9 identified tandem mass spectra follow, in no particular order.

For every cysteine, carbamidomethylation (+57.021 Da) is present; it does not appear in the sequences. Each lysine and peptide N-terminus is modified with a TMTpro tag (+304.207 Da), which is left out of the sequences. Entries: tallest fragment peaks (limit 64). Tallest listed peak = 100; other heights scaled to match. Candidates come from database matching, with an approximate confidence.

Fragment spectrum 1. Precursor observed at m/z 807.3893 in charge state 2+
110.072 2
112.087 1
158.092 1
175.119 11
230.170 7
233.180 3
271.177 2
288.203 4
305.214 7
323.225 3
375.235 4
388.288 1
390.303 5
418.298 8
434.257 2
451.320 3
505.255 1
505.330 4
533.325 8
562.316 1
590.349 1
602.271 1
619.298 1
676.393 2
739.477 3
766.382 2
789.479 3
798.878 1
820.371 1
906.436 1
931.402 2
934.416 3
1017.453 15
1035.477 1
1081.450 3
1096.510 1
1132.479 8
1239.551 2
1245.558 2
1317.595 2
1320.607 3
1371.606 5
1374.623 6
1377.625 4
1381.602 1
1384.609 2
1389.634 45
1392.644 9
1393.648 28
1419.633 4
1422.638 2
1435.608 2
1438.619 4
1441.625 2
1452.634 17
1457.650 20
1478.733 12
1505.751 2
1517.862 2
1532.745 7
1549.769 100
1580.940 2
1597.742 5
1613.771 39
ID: IDM(ox)NSNNGCLR, highly likely
Bond coverage: 8 of 10
Organism: Python bivittatus
Assigned peaks: y_1 = 175.119, y_2 = 288.203, y_4 = 505.255, y_5 = 619.298, y_7 = 820.371, y_8 = 934.416, y_9 = 1081.450, b_1 = 418.298, b_2 = 533.325, y_1-NH3 = 158.092, y_2-NH3 = 271.177, y_5-NH3 = 602.271, y_9-CH4SO = 1017.453, y_10-CH4SO = 1132.479, b_10-NH3 = 1422.638, a_1 = 390.303, a_2 = 505.330, precursor-NH3^2 = 798.878, precursor = 1613.771, immonium R-NH3 = 112.087, tag ion = 305.214

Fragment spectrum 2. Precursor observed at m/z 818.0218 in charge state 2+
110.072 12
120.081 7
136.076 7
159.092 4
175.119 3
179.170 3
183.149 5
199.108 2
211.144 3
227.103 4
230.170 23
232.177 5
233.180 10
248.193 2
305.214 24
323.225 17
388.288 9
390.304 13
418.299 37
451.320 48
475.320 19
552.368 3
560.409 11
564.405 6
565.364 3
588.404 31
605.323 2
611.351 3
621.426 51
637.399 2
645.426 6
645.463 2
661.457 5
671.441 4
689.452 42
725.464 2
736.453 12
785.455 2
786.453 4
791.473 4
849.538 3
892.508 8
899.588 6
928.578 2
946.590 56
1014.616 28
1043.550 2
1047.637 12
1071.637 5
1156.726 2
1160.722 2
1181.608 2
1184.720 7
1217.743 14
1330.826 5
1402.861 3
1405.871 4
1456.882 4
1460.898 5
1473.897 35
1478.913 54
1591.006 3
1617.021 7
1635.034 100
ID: LGLTPLDGLK, almost certain
Bond coverage: 9 of 9
Organism: Python bivittatus
Assigned peaks: y_1 = 451.320, y_2 = 564.405, y_3 = 621.426, y_4 = 736.453, y_5 = 849.538, y_6 = 946.590, y_7 = 1047.637, y_8 = 1160.722, y_9 = 1217.743, b_1 = 418.299, b_2 = 475.320, b_3 = 588.404, b_4 = 689.452, b_6 = 899.588, b_7 = 1014.616, b_8 = 1071.637, b_9 = 1184.720, y_6-H2O = 928.578, b_4-H2O = 671.441, a_1 = 390.304, a_3 = 560.409, a_4 = 661.457, a_9 = 1156.726, precursor = 1635.034, internal PL-CO = 183.149, internal TP = 199.108, internal PL = 211.144, tag ion = 305.214

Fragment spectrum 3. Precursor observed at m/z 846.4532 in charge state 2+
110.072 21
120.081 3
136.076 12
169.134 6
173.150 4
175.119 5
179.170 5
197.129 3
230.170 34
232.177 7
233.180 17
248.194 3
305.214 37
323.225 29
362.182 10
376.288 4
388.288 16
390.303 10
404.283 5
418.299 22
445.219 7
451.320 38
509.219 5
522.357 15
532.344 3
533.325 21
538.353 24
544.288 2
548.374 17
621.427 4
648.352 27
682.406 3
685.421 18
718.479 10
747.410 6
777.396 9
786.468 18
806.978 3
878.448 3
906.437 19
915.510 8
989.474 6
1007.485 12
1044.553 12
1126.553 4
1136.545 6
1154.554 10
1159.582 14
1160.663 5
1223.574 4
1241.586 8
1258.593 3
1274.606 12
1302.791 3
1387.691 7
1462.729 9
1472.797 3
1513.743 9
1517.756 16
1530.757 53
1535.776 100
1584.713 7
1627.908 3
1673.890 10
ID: LDDEETFSK, almost certain
Bond coverage: 8 of 8
Organism: Python bivittatus
Assigned peaks: y_1 = 451.320, y_2 = 538.353, y_3 = 685.421, y_4 = 786.468, y_5 = 915.510, y_6 = 1044.553, y_7 = 1159.582, y_8 = 1274.606, b_1 = 418.299, b_2 = 533.325, b_3 = 648.352, b_4 = 777.396, b_5 = 906.437, b_6 = 1007.485, b_7 = 1154.554, b_8 = 1241.586, b_6-H2O = 989.474, b_7-H2O = 1136.545, b_8-H2O = 1223.574, a_1 = 390.303, a_5 = 878.448, a_7 = 1126.553, immonium F = 120.081, tag ion = 305.214

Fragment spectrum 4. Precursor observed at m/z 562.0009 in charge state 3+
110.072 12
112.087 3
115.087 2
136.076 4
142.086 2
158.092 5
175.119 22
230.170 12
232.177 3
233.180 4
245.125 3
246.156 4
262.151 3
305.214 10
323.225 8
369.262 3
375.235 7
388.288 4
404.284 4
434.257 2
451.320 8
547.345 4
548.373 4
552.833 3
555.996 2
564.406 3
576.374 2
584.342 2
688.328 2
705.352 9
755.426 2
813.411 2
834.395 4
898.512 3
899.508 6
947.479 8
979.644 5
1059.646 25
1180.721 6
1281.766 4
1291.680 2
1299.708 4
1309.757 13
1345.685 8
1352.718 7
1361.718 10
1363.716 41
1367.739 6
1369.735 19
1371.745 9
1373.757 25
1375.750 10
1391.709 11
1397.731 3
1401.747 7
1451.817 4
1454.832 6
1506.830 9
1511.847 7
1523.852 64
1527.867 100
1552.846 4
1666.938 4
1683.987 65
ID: KLENSEISR, highly likely
Bond coverage: 8 of 8
Organism: Python bivittatus
Assigned peaks: y_1 = 175.119, y_2 = 262.151, y_3 = 375.235, y_6 = 705.352, y_7 = 834.395, y_8 = 947.479, b_1^2 = 369.262, b_3 = 979.644, b_4^2 = 547.345, b_5 = 1180.721, b_6 = 1309.757, y_1-NH3 = 158.092, y_2-NH3 = 245.125, y_6-NH3 = 688.328, a_6 = 1281.766, precursor-H2O^3 = 555.996, precursor = 1683.987, immonium R-NH3 = 112.087, tag ion = 305.214

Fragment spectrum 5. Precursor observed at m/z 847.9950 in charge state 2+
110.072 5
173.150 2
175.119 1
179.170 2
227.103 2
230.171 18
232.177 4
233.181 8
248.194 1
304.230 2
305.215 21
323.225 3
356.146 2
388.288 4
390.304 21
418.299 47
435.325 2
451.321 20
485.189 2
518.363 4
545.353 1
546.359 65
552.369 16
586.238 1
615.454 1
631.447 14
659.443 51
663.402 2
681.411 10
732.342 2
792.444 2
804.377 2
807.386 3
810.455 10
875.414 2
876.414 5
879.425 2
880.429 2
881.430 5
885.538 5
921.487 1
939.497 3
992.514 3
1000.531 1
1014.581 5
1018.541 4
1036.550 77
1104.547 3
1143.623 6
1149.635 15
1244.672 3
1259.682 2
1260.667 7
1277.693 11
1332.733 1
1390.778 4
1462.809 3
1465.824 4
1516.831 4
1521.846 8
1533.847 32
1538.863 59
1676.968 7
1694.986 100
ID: IQLPEEETK, almost certain
Bond coverage: 8 of 8
Organism: Python bivittatus
Assigned peaks: y_1 = 451.321, y_2 = 552.369, y_3 = 681.411, y_4 = 810.455, y_5 = 939.497, y_6 = 1036.550, y_7 = 1149.635, y_8 = 1277.693, b_1 = 418.299, b_2 = 546.359, b_3 = 659.443, b_5 = 885.538, b_6 = 1014.581, b_7 = 1143.623, b_8 = 1244.672, y_3-H2O = 663.402, y_4-H2O = 792.444, y_5-H2O = 921.487, y_6-H2O = 1018.541, y_8-H2O = 1259.682, y_8-NH3 = 1260.667, a_1 = 390.304, a_2 = 518.363, a_3 = 631.447, precursor = 1694.986, internal PE = 227.103, internal PEE = 356.146, internal PEEE = 485.189, internal PEEET = 586.238, tag ion = 305.215

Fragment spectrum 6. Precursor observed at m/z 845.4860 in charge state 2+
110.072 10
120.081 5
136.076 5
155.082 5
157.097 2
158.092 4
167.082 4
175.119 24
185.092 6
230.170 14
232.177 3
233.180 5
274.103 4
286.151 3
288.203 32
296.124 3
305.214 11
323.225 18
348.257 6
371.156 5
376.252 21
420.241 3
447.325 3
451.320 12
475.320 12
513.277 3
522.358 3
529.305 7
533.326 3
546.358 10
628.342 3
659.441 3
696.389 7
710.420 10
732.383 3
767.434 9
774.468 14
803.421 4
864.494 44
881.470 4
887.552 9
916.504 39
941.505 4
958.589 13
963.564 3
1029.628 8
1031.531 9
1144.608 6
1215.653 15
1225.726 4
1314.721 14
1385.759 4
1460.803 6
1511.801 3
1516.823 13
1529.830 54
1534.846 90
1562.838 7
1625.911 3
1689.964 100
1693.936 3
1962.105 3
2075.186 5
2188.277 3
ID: AVALDLAAMNIQR, almost certain
Bond coverage: 9 of 12
Organism: Python bivittatus
Assigned peaks: y_1 = 175.119, y_6 = 732.383, y_7 = 803.421, y_8 = 916.504, y_9 = 1031.531, y_10 = 1144.608, y_11 = 1215.653, y_12 = 1314.721, b_1 = 376.252, b_2 = 475.320, b_3 = 546.358, b_4 = 659.441, b_5 = 774.468, b_6 = 887.552, b_7 = 958.589, b_8 = 1029.628, y_1-NH3 = 158.092, y_2-NH3 = 286.151, y_4-NH3 = 513.277, a_1 = 348.257, a_2 = 447.325, precursor = 1689.964, tag ion = 305.214

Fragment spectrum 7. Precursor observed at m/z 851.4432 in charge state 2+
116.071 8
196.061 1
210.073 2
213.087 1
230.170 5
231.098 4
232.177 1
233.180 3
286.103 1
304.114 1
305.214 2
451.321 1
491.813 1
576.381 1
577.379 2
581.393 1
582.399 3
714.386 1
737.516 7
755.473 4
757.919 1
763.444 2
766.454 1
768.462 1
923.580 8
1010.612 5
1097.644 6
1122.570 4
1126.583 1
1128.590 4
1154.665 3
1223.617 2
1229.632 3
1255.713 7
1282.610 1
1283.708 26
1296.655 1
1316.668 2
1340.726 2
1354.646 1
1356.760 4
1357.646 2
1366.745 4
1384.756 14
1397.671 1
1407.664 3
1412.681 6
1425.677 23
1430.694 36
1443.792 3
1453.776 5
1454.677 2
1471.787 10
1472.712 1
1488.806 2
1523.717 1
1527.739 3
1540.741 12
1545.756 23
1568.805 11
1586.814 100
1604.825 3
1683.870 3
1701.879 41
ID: KGESSGETSDP, almost certain
Bond coverage: 9 of 10
Organism: Python bivittatus
Assigned peaks: y_1 = 116.071, y_2 = 231.098, b_1 = 737.516, b_3 = 923.580, b_4 = 1010.612, b_5 = 1097.644, b_6 = 1154.665, b_7 = 1283.708, b_8 = 1384.756, b_9 = 1471.787, b_10 = 1586.814, y_2-H2O = 213.087, b_8-H2O = 1366.745, b_9-H2O = 1453.776, b_10-H2O = 1568.805, a_7 = 1255.713, a_8 = 1356.760, a_9 = 1443.792, precursor = 1701.879, internal ESS-H2O = 286.103, internal ESS = 304.114, tag ion = 305.214

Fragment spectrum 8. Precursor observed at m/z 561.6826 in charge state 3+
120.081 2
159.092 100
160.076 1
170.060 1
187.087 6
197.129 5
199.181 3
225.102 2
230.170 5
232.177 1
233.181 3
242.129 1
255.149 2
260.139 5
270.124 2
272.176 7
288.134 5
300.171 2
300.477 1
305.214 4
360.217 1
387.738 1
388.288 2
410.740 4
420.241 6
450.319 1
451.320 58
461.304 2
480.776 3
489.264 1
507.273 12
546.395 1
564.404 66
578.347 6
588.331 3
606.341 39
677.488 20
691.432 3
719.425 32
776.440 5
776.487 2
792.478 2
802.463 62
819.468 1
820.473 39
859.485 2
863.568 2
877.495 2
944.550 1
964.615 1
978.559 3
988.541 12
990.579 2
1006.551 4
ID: DSVLTWLLK, almost certain
Bond coverage: 8 of 8
Assigned peaks: y_1 = 451.320, y_2 = 564.404, y_3 = 677.488, y_4 = 863.568, y_5 = 964.615, b_1 = 420.241, b_2 = 507.273, b_3 = 606.341, b_4 = 719.425, b_5 = 820.473, b_6 = 1006.551, y_2-H2O = 546.395, b_2-H2O = 489.264, b_3-H2O = 588.331, b_5-H2O = 802.463, b_6-H2O = 988.541, a_3 = 578.347, a_4 = 691.432, a_5 = 792.478, a_6 = 978.559, internal TW-CO = 260.139, internal TW-H2O = 270.124, internal WL-CO = 272.176, internal TW = 288.134, internal WL = 300.171, immonium W = 159.092, tag ion = 305.214

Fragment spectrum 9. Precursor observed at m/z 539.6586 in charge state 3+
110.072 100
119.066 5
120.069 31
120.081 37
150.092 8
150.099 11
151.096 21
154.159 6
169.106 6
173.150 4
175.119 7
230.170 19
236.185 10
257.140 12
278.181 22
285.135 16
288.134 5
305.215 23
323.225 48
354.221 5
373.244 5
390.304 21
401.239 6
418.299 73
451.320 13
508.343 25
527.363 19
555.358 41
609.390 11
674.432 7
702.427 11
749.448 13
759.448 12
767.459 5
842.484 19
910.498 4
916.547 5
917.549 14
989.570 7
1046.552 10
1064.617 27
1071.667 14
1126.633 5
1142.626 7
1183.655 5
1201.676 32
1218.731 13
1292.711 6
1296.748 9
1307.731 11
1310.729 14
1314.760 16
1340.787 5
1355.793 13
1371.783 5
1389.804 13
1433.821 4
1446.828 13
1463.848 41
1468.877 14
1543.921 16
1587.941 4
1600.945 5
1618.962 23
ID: LHFGHNRK, highly likely
Bond coverage: 5 of 7
Organism: Python bivittatus
Assigned peaks: y_1 = 451.320, b_1 = 418.299, b_2 = 555.358, b_2^2 = 278.181, b_3 = 702.427, b_4 = 759.448, a_1 = 390.304, a_2 = 527.363, a_3 = 674.432, immonium H = 110.072, immonium F = 120.081, tag ion = 305.215

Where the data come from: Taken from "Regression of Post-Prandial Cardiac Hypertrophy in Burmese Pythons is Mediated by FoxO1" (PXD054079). The sample was obtained from Python bivittatus. The proteins were cleaved with trypsin. The mass spectrometer used for acquisition was Q Exactive HF-X. Fragment m/z values are singly charged equivalents where a charge could be assigned, and as recorded otherwise.